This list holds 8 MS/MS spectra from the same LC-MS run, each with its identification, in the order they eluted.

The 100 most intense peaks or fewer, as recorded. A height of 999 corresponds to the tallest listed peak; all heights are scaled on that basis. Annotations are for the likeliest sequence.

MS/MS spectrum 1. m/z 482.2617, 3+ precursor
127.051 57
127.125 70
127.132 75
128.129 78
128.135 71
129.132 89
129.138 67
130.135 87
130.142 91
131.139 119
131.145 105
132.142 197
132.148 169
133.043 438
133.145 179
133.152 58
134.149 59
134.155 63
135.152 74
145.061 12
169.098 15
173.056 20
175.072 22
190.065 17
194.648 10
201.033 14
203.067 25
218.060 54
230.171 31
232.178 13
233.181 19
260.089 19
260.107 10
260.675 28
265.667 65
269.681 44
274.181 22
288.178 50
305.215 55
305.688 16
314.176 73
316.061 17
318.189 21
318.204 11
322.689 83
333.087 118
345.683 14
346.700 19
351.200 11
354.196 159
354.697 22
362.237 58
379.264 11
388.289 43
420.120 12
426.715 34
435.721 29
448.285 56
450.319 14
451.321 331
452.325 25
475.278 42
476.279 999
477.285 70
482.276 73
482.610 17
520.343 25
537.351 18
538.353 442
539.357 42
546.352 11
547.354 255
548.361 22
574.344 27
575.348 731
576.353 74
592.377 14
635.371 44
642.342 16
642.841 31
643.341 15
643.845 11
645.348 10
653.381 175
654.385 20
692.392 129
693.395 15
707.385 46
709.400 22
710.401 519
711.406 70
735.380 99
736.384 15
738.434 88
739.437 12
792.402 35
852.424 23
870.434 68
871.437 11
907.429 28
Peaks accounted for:
ion	m/z
y1	451.321
y2	538.353
y2++	269.681
y3	653.381
y4	710.401
y5	870.434
y5++	435.721
b1	362.237
b2	476.279
b3	575.348
b4	735.380
b5	792.402
b6	907.429
y2-H2O	520.343
y2-H2O++	260.675
y3-H2O	635.371
y3-H2O++	318.189
y4-H2O	692.392
y4-H2O++	346.700
y5-H2O	852.424
y5-H2O++	426.715
a2	448.285
a3	547.354
a4	707.385
internal GD-CO	145.061
internal GD	173.056
internal DS-CO	175.072
internal C[Carbamidomethyl]G-CO	190.065
internal DS	203.067
internal C[Carbamidomethyl]G	218.060
internal GDS	260.089
internal VC[Carbamidomethyl]	260.107
internal C[Carbamidomethyl]GD	333.087
internal C[Carbamidomethyl]GDS	420.120
imm. C(cam)	133.043
tag ion	305.215
tag reporter	127.125
tag reporter	127.132
tag reporter	128.129
tag reporter	128.135
tag reporter	129.132
tag reporter	129.138
tag reporter	130.135
tag reporter	130.142
tag reporter	131.139
tag reporter	131.145
tag reporter	132.142
tag reporter	132.148
tag reporter	133.145
tag reporter	133.152
tag reporter	134.149
tag reporter	134.155
tag reporter	135.152
y1 iso1	452.325
b2 iso1	477.285
y2 iso1	539.357
a3 iso1	548.361
b3 iso1	576.353
y3 iso1	654.385
y4-H2O iso1	693.395
y4 iso1	711.406
b4 iso1	736.384
y5 iso1	871.437
Candidates:
1. [TMTpro]-GNVC[Carbamidomethyl]GDSK[TMTpro] (0.99)

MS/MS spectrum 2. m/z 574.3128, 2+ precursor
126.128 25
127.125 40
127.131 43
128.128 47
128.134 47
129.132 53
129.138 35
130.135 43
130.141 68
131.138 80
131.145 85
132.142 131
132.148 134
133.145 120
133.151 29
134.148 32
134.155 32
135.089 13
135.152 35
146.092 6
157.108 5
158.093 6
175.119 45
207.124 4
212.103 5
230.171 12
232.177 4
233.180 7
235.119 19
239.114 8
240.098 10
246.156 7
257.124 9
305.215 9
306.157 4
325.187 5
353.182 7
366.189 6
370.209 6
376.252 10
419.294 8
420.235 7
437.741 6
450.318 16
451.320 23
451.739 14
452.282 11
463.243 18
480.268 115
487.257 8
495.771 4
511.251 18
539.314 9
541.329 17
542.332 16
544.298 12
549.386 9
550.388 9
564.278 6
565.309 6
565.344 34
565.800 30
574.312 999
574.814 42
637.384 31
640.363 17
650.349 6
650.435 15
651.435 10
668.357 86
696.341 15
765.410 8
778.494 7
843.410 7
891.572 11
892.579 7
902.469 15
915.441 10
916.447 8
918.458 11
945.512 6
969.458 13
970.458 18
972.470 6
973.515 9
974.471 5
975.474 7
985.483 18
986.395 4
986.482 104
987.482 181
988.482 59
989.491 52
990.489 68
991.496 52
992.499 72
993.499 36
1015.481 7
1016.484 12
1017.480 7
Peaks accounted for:
ion	m/z
y1	175.119
y2	246.156
y4	480.268
y6	696.341
b1	452.282
b2	539.314
b3	668.357
b4	765.410
b5	902.469
b5++	451.739
b6	973.515
b6++	487.257
y1-H2O	157.108
y1-NH3	158.093
y3-NH3	366.189
y4-NH3	463.243
b3-H2O	650.349
a3	640.363
a6	945.512
precursor-H2O++	565.309
precursor-NH3++	565.800
precursor++	574.312
internal PHA	306.157
tag ion	305.215
tag reporter	126.128
tag reporter	127.125
tag reporter	127.131
tag reporter	128.128
tag reporter	128.134
tag reporter	129.132
tag reporter	129.138
tag reporter	130.135
tag reporter	130.141
tag reporter	131.138
tag reporter	131.145
tag reporter	132.142
tag reporter	132.148
tag reporter	133.145
tag reporter	133.151
tag reporter	134.148
tag reporter	134.155
tag reporter	135.152
precursor++ iso1	574.814
Candidates:
1. [TMTpro]-FSEPHAR (0.95)

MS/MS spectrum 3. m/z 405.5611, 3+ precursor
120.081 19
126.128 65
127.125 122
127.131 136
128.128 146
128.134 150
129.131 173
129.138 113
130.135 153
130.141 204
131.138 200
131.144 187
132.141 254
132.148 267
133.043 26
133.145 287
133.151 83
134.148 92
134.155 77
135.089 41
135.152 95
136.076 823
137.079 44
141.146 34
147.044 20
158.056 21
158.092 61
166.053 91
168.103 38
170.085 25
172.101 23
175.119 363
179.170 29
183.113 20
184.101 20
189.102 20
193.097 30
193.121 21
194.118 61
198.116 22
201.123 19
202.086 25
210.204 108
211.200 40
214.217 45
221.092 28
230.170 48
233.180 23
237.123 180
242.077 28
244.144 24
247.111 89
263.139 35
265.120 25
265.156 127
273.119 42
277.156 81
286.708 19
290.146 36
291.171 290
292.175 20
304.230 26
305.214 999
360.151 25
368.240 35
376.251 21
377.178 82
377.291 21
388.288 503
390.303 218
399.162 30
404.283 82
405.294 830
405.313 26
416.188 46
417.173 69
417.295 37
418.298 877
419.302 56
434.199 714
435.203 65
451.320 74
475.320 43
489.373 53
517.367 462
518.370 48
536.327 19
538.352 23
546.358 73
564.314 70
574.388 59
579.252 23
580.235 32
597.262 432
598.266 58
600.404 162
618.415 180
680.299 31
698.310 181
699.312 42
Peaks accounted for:
ion	m/z
y1	175.119
y2	290.146
y3	377.178
y4	434.199
y5	597.262
y6	698.310
b1	418.298
b2	517.367
b3	618.415
y1-NH3	158.092
y2-NH3	273.119
y3-NH3	360.151
y4-H2O	416.188
y4-NH3	417.173
y5-H2O	579.252
y5-NH3	580.235
y6-H2O	680.299
b3-H2O	600.404
a1	390.303
a2	489.373
internal VT-H2O	183.113
internal YG-CO	193.097
internal VT	201.123
internal YG	221.092
internal TY-CO	237.123
internal TY	265.120
imm. Y	136.076
tag ion	305.214
tag reporter	126.128
tag reporter	127.125
tag reporter	127.131
tag reporter	128.128
tag reporter	128.134
tag reporter	129.131
tag reporter	129.138
tag reporter	130.135
tag reporter	130.141
tag reporter	131.138
tag reporter	131.144
tag reporter	132.141
tag reporter	132.148
tag reporter	133.145
tag reporter	133.151
tag reporter	134.148
tag reporter	134.155
tag reporter	135.152
imm. Y iso1	137.079
b1 iso1	419.302
y4 iso1	435.203
b2 iso1	518.370
y5 iso1	598.266
y6 iso1	699.312
Candidates:
1. [TMTpro]-LVTYGSDR (0.99)

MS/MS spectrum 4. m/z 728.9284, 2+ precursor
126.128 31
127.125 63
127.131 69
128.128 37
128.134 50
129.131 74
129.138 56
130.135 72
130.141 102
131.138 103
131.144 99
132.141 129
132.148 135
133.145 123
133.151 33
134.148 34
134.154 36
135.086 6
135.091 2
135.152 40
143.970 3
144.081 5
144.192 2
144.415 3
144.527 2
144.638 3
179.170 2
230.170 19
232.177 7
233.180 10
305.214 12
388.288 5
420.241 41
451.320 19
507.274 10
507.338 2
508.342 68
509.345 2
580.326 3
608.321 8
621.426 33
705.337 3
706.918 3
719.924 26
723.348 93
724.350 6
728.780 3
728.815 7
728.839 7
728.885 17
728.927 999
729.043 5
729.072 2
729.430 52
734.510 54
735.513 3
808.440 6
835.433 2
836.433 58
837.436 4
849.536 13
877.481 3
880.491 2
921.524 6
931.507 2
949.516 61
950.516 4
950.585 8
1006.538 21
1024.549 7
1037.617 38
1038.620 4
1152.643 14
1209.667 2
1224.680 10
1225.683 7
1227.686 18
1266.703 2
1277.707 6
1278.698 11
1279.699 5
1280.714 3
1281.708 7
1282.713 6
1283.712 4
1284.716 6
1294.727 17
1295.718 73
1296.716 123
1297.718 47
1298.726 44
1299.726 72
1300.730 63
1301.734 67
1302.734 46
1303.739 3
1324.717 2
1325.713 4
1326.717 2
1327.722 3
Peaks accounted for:
ion	m/z
y1	451.320
y2	508.342
y3	621.426
y4	734.510
y5	849.536
y6	950.585
y7	1037.617
b1	420.241
b2	507.274
b3	608.321
b4	723.348
b5	836.433
b6	949.516
b7	1006.538
b4-H2O	705.337
b6-H2O	931.507
a3	580.326
a5	808.440
a6	921.524
precursor-H2O++	719.924
precursor++	728.927
tag ion	305.214
tag reporter	126.128
tag reporter	127.125
tag reporter	127.131
tag reporter	128.128
tag reporter	128.134
tag reporter	129.131
tag reporter	129.138
tag reporter	130.135
tag reporter	130.141
tag reporter	131.138
tag reporter	131.144
tag reporter	132.141
tag reporter	132.148
tag reporter	133.145
tag reporter	133.151
tag reporter	134.148
tag reporter	134.154
tag reporter	135.152
y2 iso1	509.345
b4 iso1	724.350
precursor++ iso1	729.430
y4 iso1	735.513
b5 iso1	837.436
b6 iso1	950.516
y7 iso1	1038.620
Candidates:
1. [TMTpro]-DSTDLLGK[TMTpro] (0.99)

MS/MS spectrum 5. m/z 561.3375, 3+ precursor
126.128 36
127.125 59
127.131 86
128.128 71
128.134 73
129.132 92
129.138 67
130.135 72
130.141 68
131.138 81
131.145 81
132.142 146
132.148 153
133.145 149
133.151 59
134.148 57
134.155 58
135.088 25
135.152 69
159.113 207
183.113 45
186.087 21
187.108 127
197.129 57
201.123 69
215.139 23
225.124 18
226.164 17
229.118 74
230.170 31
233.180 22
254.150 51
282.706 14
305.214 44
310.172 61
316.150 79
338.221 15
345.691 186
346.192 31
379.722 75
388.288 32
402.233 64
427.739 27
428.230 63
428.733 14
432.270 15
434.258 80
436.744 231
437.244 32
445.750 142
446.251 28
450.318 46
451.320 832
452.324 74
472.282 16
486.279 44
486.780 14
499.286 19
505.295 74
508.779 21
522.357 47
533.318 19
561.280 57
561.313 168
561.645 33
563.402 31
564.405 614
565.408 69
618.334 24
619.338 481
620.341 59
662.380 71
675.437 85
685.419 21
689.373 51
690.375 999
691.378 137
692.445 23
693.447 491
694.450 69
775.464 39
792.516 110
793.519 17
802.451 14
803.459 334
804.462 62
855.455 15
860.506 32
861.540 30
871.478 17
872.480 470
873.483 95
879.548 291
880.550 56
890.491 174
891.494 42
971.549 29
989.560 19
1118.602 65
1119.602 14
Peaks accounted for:
ion	m/z
y1	451.320
y1++	226.164
y2	564.405
y2++	282.706
y3	693.447
y4	792.516
y5	879.548
b1	434.258
b2	505.295
b3	619.338
b4	690.375
b5	803.459
b6	890.491
b7	989.560
b8	1118.602
y3-H2O	675.437
y3-H2O++	338.221
y5-H2O	861.540
b6-H2O	872.480
b7-H2O	971.549
a4	662.380
a5	775.464
internal SV-CO	159.113
internal IS-H2O	183.113
internal AN	186.087
internal SV	187.108
internal IS	201.123
internal VE	229.118
internal SVE	316.150
tag ion	305.214
tag reporter	126.128
tag reporter	127.125
tag reporter	127.131
tag reporter	128.128
tag reporter	128.134
tag reporter	129.132
tag reporter	129.138
tag reporter	130.135
tag reporter	130.141
tag reporter	131.138
tag reporter	131.145
tag reporter	132.142
tag reporter	132.148
tag reporter	133.145
tag reporter	133.151
tag reporter	134.148
tag reporter	134.155
tag reporter	135.152
y1 iso1	452.324
y2 iso1	565.408
b3 iso1	620.341
b4 iso1	691.378
y3 iso1	694.450
y4 iso1	793.519
b5 iso1	804.462
b6-H2O iso1	873.483
y5 iso1	880.550
b6 iso1	891.494
b8 iso1	1119.602
Candidates:
1. [TMTpro]-EANAISVELK[TMTpro] (0.99)

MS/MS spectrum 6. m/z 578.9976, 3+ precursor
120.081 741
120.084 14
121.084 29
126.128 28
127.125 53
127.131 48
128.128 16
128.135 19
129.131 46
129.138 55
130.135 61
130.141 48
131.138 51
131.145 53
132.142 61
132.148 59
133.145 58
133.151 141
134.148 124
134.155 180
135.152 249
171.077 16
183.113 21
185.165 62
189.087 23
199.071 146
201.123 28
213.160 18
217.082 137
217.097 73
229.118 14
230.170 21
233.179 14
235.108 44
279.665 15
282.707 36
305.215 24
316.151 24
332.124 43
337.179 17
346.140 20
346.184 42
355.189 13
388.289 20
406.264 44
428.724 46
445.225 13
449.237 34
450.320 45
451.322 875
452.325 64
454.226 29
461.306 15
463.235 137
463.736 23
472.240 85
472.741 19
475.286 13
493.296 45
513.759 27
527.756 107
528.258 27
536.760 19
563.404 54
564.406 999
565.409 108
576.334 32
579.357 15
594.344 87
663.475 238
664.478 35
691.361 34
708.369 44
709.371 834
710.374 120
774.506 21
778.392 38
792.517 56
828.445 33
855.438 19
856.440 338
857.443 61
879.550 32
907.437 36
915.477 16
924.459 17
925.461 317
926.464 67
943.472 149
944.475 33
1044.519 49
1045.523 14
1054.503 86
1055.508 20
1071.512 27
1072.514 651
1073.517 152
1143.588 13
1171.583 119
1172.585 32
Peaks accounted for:
ion	m/z
y1	451.322
y2	564.406
y2++	282.707
y3	663.475
y4	792.517
y5	879.550
b1	406.264
b2	493.296
b3	594.344
b4	709.371
b5	856.440
b6	943.472
b7	1072.514
b8	1171.583
y4-H2O	774.506
b2-H2O	475.286
b3-H2O	576.334
b4-H2O	691.361
b6-H2O	925.461
b7-H2O	1054.503
a5	828.445
a6	915.477
a7	1044.519
a8	1143.588
internal ST-H2O	171.077
internal VI-CO	185.165
internal ST	189.087
internal TD-H2O	199.071
internal EV-CO	201.123
internal VI	213.160
internal TD	217.082
internal FS-H2O	217.097
internal EV	229.118
internal FS	235.108
internal SEV	316.151
imm. F	120.081
tag ion	305.215
tag reporter	126.128
tag reporter	127.125
tag reporter	127.131
tag reporter	128.128
tag reporter	128.135
tag reporter	129.131
tag reporter	129.138
tag reporter	130.135
tag reporter	130.141
tag reporter	131.138
tag reporter	131.145
tag reporter	132.142
tag reporter	132.148
tag reporter	133.145
tag reporter	133.151
tag reporter	134.148
tag reporter	134.155
tag reporter	135.152
imm. F iso1	121.084
y1 iso1	452.325
y2 iso1	565.409
y3 iso1	664.478
b4 iso1	710.374
b5 iso1	857.443
b6-H2O iso1	926.464
b6 iso1	944.475
a7 iso1	1045.523
b7-H2O iso1	1055.508
b7 iso1	1073.517
b8 iso1	1172.585
Candidates:
1. [TMTpro]-TSTDFSEVIK[TMTpro] (0.99)

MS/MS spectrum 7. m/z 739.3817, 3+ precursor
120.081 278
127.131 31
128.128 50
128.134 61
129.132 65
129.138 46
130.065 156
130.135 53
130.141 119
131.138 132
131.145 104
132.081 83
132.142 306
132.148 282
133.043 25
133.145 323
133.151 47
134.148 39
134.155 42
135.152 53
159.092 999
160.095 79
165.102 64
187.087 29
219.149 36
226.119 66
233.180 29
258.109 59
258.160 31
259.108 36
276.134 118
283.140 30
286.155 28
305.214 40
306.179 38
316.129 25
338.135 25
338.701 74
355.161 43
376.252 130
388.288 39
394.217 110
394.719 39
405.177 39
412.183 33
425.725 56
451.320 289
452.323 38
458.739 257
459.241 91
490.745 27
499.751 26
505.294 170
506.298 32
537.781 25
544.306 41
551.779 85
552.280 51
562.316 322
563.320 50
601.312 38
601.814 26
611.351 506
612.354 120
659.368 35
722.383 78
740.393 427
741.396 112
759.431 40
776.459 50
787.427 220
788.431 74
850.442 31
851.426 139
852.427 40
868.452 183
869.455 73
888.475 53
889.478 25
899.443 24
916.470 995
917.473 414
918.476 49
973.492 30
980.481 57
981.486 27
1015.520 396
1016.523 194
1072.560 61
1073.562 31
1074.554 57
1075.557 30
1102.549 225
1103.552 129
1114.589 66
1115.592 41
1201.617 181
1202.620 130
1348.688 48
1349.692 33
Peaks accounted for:
ion	m/z
y1	451.320
y2	611.351
y2++	306.179
y4	868.452
y5	1015.520
y6	1114.589
y10+++	552.280
b1	376.252
b2	505.294
b3	562.316
b4	659.368
b5	787.427
b6	916.470
b7	1102.549
b8	1201.617
b9	1348.688
y3-H2O	722.383
y4-H2O	850.442
y4-NH3	851.426
y4-H2O++	425.725
y5-NH3++	499.751
b3-H2O	544.306
b6-NH3	899.443
a5	759.431
a6	888.475
a7	1074.554
internal PQ	226.119
internal QE	258.109
internal WV-CO	258.160
internal FQ	276.134
internal GPQ	283.140
internal WV	286.155
internal EW	316.129
internal PQE	355.161
internal FQE	405.177
internal EGPQ	412.183
imm. F	120.081
imm. C(cam)	133.043
imm. W	159.092
tag ion	305.214
tag reporter	127.131
tag reporter	128.128
tag reporter	128.134
tag reporter	129.132
tag reporter	129.138
tag reporter	130.135
tag reporter	130.141
tag reporter	131.138
tag reporter	131.145
tag reporter	132.142
tag reporter	132.148
tag reporter	133.145
tag reporter	133.151
tag reporter	134.148
tag reporter	134.155
tag reporter	135.152
imm. W iso1	160.095
y1 iso1	452.323
b2 iso1	506.298
b3 iso1	563.320
y2 iso1	612.354
b5 iso1	788.431
y4-NH3 iso1	852.427
y4 iso1	869.455
a6 iso1	889.478
b6 iso1	917.473
b6 iso2	918.476
y5 iso1	1016.523
a7 iso1	1075.557
b7 iso1	1103.552
y6 iso1	1115.592
b8 iso1	1202.620
b9 iso1	1349.692
Candidates:
1. [TMTpro]-AEGPQEWVFQEC[Carbamidomethyl]K[TMTpro] (0.99)

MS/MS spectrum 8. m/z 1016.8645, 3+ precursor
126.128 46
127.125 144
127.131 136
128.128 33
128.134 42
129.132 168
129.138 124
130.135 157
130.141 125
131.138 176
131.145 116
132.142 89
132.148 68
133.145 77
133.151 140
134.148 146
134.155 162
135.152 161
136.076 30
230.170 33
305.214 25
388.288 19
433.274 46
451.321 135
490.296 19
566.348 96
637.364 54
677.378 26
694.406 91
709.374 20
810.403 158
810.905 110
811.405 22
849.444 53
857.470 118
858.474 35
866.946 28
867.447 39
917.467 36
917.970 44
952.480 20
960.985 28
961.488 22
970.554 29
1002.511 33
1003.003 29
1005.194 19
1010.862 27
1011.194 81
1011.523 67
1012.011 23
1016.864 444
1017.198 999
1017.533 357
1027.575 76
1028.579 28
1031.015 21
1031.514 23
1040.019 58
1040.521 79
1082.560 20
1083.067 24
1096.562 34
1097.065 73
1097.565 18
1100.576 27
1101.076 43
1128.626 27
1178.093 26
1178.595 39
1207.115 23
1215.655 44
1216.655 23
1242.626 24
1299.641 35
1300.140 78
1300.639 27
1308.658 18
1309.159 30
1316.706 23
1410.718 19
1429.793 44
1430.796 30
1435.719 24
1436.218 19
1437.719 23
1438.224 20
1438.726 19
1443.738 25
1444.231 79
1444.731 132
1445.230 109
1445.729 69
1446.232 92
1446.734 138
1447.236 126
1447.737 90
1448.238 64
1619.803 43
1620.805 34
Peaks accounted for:
ion	m/z
y1	451.321
y2	566.348
y3	694.406
y4	857.470
y5	970.554
y6	1027.575
y7	1128.626
y8	1215.655
y9	1316.706
y10	1429.793
y17++	1100.576
y21++	1308.658
b1	433.274
b2	490.296
b3	637.364
b5	849.444
b10++	709.374
b12	1619.803
b12++	810.403
b13++	866.946
b14++	917.467
b15++	960.985
b17++	1040.019
b18++	1096.562
b19++	1178.093
b21++	1299.641
y3-NH3	677.378
y21-NH3++	1300.140
b15-NH3++	952.480
b16-H2O++	1002.511
b17-H2O++	1031.015
precursor-H2O+++	1010.862
precursor-NH3+++	1011.194
precursor+++	1016.864
imm. Y	136.076
tag ion	305.214
tag reporter	126.128
tag reporter	127.125
tag reporter	127.131
tag reporter	128.128
tag reporter	128.134
tag reporter	129.132
tag reporter	129.138
tag reporter	130.135
tag reporter	130.141
tag reporter	131.138
tag reporter	131.145
tag reporter	132.142
tag reporter	132.148
tag reporter	133.145
tag reporter	133.151
tag reporter	134.148
tag reporter	134.155
tag reporter	135.152
b12++ iso1	810.905
b12++ iso2	811.405
y4 iso1	858.474
b13++ iso1	867.447
b14++ iso1	917.970
b15++ iso1	961.488
precursor-NH3+++ iso1	1011.523
precursor+++ iso1	1017.198
precursor+++ iso2	1017.533
y6 iso1	1028.579
b17-H2O++ iso1	1031.514
b17++ iso1	1040.521
b18++ iso1	1097.065
b18++ iso2	1097.565
y17++ iso1	1101.076
b19++ iso1	1178.595
y8 iso1	1216.655
y21-NH3++ iso1	1300.639
y21++ iso1	1309.159
y10 iso1	1430.796
b12 iso1	1620.805
Candidates:
1. [TMTpro]-QGFPDRESPVSDLTSTGLYQDK[TMTpro] (0.99)

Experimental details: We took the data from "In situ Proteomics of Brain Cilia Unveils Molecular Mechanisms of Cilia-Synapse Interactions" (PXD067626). The sample was taken from Mus musculus. Conditions of this sample: extract: streptavidin-enriched biotinylated proteins; fraction: fraction 5. Peptides were produced with trypsin as the protease. Fragment ions were generated by HCD.